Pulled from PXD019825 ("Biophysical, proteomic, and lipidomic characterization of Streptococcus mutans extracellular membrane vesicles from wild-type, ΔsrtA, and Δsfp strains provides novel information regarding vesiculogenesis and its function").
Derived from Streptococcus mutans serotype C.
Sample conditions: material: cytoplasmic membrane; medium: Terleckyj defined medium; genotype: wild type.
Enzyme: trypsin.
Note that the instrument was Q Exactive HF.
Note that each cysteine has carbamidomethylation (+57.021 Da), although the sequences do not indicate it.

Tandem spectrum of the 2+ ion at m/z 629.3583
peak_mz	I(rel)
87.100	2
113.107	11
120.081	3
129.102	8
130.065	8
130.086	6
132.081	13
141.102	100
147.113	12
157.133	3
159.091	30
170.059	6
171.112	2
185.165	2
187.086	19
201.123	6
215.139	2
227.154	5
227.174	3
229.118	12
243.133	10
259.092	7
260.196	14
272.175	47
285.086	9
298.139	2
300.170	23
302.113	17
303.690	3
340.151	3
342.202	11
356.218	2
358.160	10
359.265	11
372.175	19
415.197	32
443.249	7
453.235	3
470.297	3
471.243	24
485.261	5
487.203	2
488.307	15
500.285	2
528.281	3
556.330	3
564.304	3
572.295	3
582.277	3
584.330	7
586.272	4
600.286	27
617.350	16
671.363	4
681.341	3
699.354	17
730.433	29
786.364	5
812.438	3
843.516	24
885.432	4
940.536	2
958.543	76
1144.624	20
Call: IWDILEEVIK
Reliability: 99%
Theoretical neutral mass: 1256.7016 Da | Error: +0.3 ppm | Intensity explained: 64% | Bonds covered: 9 of 9 | Precursor neutral mass: 1256.702 Da | Order taken from the database: none
Peak identities: y1-H2O = 129.102, y1-NH3 = 130.086, y1 = 147.113, Imm-W = 159.091, int DI-CO = 201.123, int LE-CO = 215.139, int IL = 227.174, int DI = 229.118, int LE = 243.133, int EE = 259.092, y2 = 260.196, a2 = 272.175, b2 = 300.170, int WD = 302.113, int EEV-H2O = 340.151, int DIL = 342.202, int ILE = 356.218, int EEV = 358.160, y3 = 359.265, int LEE = 372.175, b3 = 415.197, y4-H2O = 470.297, int DILE = 471.243, int ILEE = 485.261, y4 = 488.307, a4 = 500.285, b4 = 528.281, y9-NH3²⁺ = 564.304, y5 = 617.350, y6 = 730.433, y7 = 843.516, y8-H2O = 940.536, y8 = 958.543, y9 = 1144.624